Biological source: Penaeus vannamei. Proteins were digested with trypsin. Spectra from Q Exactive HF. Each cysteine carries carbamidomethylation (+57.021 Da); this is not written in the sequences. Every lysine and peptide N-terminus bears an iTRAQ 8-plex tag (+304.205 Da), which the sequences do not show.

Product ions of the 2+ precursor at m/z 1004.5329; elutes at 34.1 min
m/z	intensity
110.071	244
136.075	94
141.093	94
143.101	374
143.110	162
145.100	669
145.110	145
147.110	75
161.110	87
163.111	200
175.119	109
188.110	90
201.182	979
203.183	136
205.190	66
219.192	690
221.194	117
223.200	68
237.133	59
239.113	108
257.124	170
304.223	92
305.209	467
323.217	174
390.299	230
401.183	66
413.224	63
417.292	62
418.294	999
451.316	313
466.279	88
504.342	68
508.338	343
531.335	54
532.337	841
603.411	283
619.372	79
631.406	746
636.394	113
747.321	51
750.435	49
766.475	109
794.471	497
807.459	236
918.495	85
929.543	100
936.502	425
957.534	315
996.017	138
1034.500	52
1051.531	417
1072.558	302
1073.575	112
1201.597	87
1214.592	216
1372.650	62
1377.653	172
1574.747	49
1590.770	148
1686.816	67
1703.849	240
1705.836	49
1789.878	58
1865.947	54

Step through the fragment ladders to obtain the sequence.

Converting the precursor at m/z 1004.5329 (2+) to neutral mass gives 2007.051 Da.

y series read C-terminus first; origin at water plus a proton (19.018):
y1 451.316: +432.298 = K(+304.21)
y2 508.338: +57.022 = G
y3 636.394: +128.056 = Q
y4 750.435: +114.041 = N
y5 807.459: +57.024 = G
y6 936.502: +129.043 = E
y7 1051.531: +115.029 = maybe D
y8 1214.592: +163.061 = Y
y9 1377.653: +163.061 = Y
y11 1590.770: +213.117 = a gap consistent with G + R, or N + V
MH+ minus the last y ion: 417.29 = L/I with the terminal +304.21

b series, read from the N-terminus, starting from a proton (1.007):
b1 418.294: +417.287 = L/I with the terminal +304.21
b2 532.337: +114.043 = N
b3 631.406: +99.069 = V
b4 794.471: +163.065 = Y
b5 957.534: +163.063 = Y
b6 1072.558: +115.024 = maybe D
b7 1201.597: +129.039 = E
b9 1372.650: +171.053 = a gap consistent with G + N
What is left from the last b ion to MH+ less water: 617.40 = a gap, not read here

So far the sequence reads LNVYY[gap 115.024]EGNQGK, with masses in place of the unread parts. L is written for L/I.

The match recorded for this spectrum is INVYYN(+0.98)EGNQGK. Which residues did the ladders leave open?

115.024 Da is N(+0.98), whose residues add up to 115.027.
Whole peptide: calculated 2007.052 Da, measured 2007.051.

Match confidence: firm
Annotation:
451.316 → y1
508.338 → y2
636.394 → y3
750.435 → y4
807.459 → y5
936.502 → y6
1051.531 → y7
1214.592 → y8
1377.653 → y9
1590.770 → y11
418.294 → b1
532.337 → b2
631.406 → b3
794.471 → b4
957.534 → b5
1072.558 → b6
1201.597 → b7
1372.650 → b9
619.372 → y3-NH3
918.495 → y6-H2O
1034.500 → y7-NH3
390.299 → a1
504.342 → a2
603.411 → a3
766.475 → a4
929.543 → a5
996.017 → prec-NH3^2
136.075 → imm(Y)
305.209 → intact tag